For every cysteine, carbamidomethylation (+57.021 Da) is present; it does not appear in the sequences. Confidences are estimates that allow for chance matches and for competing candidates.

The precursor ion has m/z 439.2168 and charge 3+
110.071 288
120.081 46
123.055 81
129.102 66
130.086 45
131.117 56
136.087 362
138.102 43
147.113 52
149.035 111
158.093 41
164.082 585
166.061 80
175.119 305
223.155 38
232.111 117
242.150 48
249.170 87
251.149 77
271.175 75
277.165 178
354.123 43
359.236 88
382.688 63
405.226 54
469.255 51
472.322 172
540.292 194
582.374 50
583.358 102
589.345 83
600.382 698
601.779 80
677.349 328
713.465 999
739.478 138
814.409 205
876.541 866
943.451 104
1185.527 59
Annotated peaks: 175.119 [y1], 469.255 [y3], 540.292 [y4], 677.349 [y5], 814.409 [y6], 943.451 [y7], 601.779 [y9(2+)], 158.093 [y1-NH3], 1185.527 [y9-NH3], 110.071 [immonium H], 120.081 [immonium F]
What it could be: {"ICVEHHAFFR": 0.99}
Precursor mass error: -0.4 ppm | Backbone bonds with an ion: 7 of 9 | Measured neutral mass: 1314.629 Da

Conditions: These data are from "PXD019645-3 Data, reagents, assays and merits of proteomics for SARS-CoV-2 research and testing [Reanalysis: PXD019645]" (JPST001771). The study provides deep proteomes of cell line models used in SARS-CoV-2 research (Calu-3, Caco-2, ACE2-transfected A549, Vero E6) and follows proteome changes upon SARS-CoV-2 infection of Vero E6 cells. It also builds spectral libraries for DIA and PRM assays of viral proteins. The sample: material: cells. Proteins were subjected to digestion with trypsin. The instrument was Orbitrap Fusion Lumos.